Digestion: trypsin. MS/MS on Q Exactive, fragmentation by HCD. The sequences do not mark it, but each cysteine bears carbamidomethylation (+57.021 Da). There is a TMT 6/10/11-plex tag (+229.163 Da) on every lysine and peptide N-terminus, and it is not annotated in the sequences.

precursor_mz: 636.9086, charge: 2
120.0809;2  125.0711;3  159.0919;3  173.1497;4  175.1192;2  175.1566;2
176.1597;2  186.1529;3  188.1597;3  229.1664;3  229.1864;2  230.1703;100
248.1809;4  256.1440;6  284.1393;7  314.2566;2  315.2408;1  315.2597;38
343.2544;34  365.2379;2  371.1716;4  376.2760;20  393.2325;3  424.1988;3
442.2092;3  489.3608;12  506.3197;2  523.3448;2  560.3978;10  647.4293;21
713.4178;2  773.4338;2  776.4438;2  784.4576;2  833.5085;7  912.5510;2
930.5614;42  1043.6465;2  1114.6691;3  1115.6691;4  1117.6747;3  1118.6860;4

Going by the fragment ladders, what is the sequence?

Precursor neutral mass is 1271.803 Da (m/z 636.9086, charge state 2+).

y series | from C-terminus | start H2O + H+ (19.018):
y1 376.2760: +357.2582 = K(+229.16)
y2 489.3608: +113.0848 = L/I
y3 560.3978: +71.0370 = A
y4 647.4293: +87.0315 = S
y5 833.5085: +186.0792 = W
y6 930.5614: +97.0529 = P
The last y ion falls 342.25 short of MH+, which corresponds to L/I with the terminal +229.16

In the b series, reading runs from the N-terminus and begins at a proton (1.007):
b1 343.2544: +342.2471 = L/I with the terminal +229.16
b? 713.4178: +370.1634 = a gap (residues unknown)
b? 784.4576: +71.0398 = A
From the final b ion to the whole peptide (MH+ minus water): 470.34 = a mass that would fit K(+229.16) + L/I

So the match is IPWSALK, and its mass works out to 1271.801 Da. Telling L from I takes more than these masses.

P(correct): 0.99
Marked peaks:
- tag ion, 230.1703
- y6, 930.5614
- a1, 315.2597
- b1, 343.2544
- y4, 647.4293
- y1, 376.2760
- y2, 489.3608
- y3, 560.3978
- y5, 833.5085
- int. PW, 284.1393
- int. PW-CO, 256.1440
- int. PWS, 371.1716
- int. PWSA, 442.2092
- immonium W, 159.0919
- b5, 784.4576
- y6-H2O, 912.5510
- b4, 713.4178